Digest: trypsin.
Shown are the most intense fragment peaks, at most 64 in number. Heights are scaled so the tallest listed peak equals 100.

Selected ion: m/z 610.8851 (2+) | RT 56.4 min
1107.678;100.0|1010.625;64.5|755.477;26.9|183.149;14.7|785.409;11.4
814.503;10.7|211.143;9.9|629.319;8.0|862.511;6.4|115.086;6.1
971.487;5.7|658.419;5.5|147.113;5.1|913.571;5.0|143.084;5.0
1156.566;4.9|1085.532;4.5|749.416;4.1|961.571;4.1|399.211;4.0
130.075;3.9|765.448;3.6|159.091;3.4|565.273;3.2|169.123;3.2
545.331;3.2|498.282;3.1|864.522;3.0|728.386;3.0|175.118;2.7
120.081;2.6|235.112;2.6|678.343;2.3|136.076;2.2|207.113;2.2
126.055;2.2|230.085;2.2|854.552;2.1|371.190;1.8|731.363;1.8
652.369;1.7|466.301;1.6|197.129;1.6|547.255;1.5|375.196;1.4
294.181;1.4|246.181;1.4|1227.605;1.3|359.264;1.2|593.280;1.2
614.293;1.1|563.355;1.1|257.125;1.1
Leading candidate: IPPVGVIGELVK, probability 90%; or LPPVGVIGELVK, probability 5%
Chemical formula: C58H101N13O15 | Backbone bonds with an ion: 9 of 11 | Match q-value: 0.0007 | Precursor neutral mass: 1219.756 Da
Ions assigned (top candidate):
147.113: y1
246.181: y2
359.264: y3
545.331: y5
658.419: y6
814.503: y8
913.571: y9
1010.625: y10
1107.678: y11
211.143: b2
563.355: b6
862.511: b9
183.149: a2
197.129: PV internal
294.181: PPV internal
466.301: PVGVI internal
Probable second peptide in the scan: AANDSFAANWGVMVSHR (3+), giving y1 175.118, b3 257.125, y3 399.211, y4 498.282, y5 629.319, y6 728.386, y7 785.409, y8 971.487, y9 1085.532, y10 1156.566, y11 1227.605